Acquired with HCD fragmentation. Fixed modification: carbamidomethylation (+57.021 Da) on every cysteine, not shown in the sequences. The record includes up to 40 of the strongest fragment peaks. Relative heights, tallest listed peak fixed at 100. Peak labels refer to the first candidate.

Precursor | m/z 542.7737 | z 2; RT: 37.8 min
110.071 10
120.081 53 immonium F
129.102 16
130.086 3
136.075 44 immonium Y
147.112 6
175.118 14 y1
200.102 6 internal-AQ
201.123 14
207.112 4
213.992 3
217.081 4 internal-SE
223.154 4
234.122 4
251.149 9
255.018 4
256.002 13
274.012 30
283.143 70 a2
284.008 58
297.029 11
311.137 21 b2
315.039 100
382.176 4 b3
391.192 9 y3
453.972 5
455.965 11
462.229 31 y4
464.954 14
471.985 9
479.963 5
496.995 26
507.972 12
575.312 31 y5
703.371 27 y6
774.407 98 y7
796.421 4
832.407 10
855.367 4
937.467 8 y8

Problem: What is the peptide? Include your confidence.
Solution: FYAQIASER [secure, 99%]

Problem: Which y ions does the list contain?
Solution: y1, y3, y4, y5, y6, y7 and y8.

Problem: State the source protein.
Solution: Acyl-coenzyme A thioesterase 6 (ACOT6, Q3I5F7), residues 333 to 341.

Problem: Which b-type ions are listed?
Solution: b2 and b3.